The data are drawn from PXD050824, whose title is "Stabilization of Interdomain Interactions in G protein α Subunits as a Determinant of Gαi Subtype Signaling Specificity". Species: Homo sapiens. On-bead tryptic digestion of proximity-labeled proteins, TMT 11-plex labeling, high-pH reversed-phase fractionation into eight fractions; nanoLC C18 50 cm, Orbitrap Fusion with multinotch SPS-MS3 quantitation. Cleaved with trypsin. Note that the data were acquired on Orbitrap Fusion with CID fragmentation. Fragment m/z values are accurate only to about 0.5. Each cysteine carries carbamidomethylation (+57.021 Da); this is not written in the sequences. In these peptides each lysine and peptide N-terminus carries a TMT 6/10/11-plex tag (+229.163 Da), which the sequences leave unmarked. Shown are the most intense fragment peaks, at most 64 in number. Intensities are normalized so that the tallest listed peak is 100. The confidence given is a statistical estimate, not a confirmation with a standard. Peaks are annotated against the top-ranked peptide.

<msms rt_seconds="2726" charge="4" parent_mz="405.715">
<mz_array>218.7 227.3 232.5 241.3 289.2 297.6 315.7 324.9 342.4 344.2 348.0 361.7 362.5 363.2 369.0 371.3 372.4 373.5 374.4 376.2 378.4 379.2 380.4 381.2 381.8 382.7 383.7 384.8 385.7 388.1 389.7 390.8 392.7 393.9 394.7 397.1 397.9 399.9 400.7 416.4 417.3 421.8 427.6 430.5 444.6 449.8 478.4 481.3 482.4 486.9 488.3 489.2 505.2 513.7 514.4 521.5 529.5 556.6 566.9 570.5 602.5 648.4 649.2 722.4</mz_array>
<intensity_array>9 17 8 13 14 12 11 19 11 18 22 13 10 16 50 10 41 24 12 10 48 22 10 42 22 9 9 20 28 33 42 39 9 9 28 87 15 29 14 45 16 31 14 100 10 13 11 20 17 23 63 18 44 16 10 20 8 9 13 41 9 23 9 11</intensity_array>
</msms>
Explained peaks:
mz,ion
289.2,y(2)
324.9,y(5)++
344.2,b(1)
378.4,b(7)+++
381.2,y(6)++
430.5,b(5)++
449.8,y(7)++
481.3,b(2)
486.9,b(6)++
488.3,y(4)
489.2,y(4) 13C
566.9,b(7)++
570.5,y(9)++
602.5,b(8)++
648.4,y(5)
649.2,y(5) 13C
722.4,b(4)
Rank 1: NHLQHLCAQNR, probability 99%
Elemental formula: C64[13C]4H111N24[15N]O19S
Calculated mass: 1618.8313 Da
From protein: FYVE, RhoGEF and PH domain-containing protein 6 (FGD6, Q6ZV73)
Precursor neutral mass: 1618.831 Da
Residues whose order the peaks leave open: L3-Q4, N10-R11